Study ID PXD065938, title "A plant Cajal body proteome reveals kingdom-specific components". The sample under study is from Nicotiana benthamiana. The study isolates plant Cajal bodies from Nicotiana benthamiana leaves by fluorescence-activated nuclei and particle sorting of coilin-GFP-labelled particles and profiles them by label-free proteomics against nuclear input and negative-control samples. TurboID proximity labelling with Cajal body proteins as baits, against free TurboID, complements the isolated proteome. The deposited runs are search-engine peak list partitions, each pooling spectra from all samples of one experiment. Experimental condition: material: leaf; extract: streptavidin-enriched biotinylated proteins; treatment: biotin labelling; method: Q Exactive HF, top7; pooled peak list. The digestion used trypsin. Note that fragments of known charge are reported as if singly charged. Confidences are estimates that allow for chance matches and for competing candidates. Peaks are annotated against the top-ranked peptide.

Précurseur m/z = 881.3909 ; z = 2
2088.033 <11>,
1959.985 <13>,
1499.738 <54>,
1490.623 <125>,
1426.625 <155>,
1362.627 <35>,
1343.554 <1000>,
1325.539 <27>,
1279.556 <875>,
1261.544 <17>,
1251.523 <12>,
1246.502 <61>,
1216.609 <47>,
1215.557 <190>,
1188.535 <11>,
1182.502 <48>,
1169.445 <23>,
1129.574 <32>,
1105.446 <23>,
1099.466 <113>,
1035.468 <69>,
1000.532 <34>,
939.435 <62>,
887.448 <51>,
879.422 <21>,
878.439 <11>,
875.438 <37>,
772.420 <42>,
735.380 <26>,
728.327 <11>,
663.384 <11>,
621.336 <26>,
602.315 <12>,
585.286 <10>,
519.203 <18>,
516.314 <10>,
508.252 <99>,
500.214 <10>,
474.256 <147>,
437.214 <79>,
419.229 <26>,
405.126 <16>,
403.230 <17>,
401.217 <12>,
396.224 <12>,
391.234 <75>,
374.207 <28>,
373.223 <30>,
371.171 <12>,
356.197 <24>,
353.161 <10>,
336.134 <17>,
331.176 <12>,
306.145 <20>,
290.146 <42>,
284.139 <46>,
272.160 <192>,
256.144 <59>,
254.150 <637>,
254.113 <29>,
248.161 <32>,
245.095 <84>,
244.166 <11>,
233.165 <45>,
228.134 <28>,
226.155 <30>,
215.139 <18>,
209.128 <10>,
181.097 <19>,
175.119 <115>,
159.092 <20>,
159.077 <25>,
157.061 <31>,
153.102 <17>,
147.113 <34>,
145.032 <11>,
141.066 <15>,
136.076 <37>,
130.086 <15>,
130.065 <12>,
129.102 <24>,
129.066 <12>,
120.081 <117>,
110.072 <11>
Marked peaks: y1 at 175.12, y2 at 290.15, y3 at 437.21, y4 at 508.25, y5 at 621.34, y6 at 735.38, y8 at 939.44, y9 at 1099.47, y10 at 1246.50, y11 at 1343.55, y12 at 1490.62, b2 at 159.08, b3 at 272.16, b4 at 419.23, y8-CH4SO at 875.44, y9-CH4SO at 1035.47, y10-CH4SO at 1182.50, y11-CH4SO at 1279.56, y11-H2O at 1325.54, y12-CH4SO at 1426.63, b2-H2O at 141.07, b3-H2O at 254.15, b4-H2O at 401.22, a3 at 244.17, a4 at 391.23, internal TL at 215.14, internal NL at 228.13, internal PM(ox) at 245.10, internal PM(ox)C(cam) at 405.13, F immonium at 120.08
Assignment: GTLFPM(ox)C(cam)GM(ox)NLAFDR
Estimated confidence: very high
Mods: oxidation on M6, carbamidomethylation on C7 and oxidation on M9
Elemental formula: C75H116N20O23S3
Monoisotopic mass: 1760.7684 Da
Explained intensity: 73%
Backbone bonds with an ion: 12 of 14
Order taken from the database: G1-T2, G8-M9